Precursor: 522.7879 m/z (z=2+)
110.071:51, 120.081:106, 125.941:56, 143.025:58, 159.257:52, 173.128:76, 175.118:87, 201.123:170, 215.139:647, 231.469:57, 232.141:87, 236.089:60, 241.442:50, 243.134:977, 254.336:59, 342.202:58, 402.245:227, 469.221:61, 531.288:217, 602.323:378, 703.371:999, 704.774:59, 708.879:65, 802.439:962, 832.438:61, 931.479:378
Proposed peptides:
  IEVTAEGIGR 0.99
Formula: C44H77N13O16 | Monoisotopic mass: 1043.5611 Da | Specificity: one end was not made by the enzyme | Residues whose order the peaks leave open: G7-I8
Fragment ions:
* 703.371 = y7
* 243.134 = b2
* 802.439 = y8
* 215.139 = a2
* 931.479 = y9
* 602.323 = y6
* 402.245 = y4
* 531.288 = y5
* 201.123 = internal VT
* 232.141 = y2
* 175.118 = y1
* 173.128 = internal VT-28
* 342.202 = b3

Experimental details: The protein sample was treated with trypsin for digestion. Peptides were fragmented with HCD and the spectra were recorded on Orbitrap Fusion Lumos.